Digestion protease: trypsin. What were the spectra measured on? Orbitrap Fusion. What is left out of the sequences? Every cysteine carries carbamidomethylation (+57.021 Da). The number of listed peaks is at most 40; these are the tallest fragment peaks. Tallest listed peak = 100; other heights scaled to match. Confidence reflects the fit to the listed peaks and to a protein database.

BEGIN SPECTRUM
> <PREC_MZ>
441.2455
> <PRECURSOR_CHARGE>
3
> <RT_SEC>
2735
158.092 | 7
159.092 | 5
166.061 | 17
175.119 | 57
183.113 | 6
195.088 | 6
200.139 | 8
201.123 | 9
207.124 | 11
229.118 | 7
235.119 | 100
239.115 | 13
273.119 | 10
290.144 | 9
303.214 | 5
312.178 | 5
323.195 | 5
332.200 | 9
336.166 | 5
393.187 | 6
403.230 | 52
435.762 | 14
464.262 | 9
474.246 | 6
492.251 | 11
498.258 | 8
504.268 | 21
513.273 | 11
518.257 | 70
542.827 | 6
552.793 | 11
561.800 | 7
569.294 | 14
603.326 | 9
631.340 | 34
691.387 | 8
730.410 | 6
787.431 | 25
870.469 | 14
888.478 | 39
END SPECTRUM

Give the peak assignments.
* 158.092 = y1-17
* 175.119 = y1
* 183.113 = b2-17
* 200.139 = b2
* 201.123 = int(ID-28)
* 207.124 = int(PH-28)
* 229.118 = int(ID)
* 235.119 = int(PH)
* 239.115 = int(HT)
* 273.119 = y2-17
* 290.144 = y2
* 336.166 = int(PHT)
* 393.187 = int(PHTG)
* 403.230 = y3
* 464.262 = int(KPHT)
* 504.268 = y9-18^2
* 513.273 = y9^2
* 518.257 = y4
* 552.793 = y10-18^2
* 561.800 = y10^2
* 631.340 = y5
* 691.387 = b7
* 730.410 = y6
* 787.431 = y7
* 870.469 = y8-18
* 888.478 = y8

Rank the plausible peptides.
- AKPHTGVIDLDR [99%]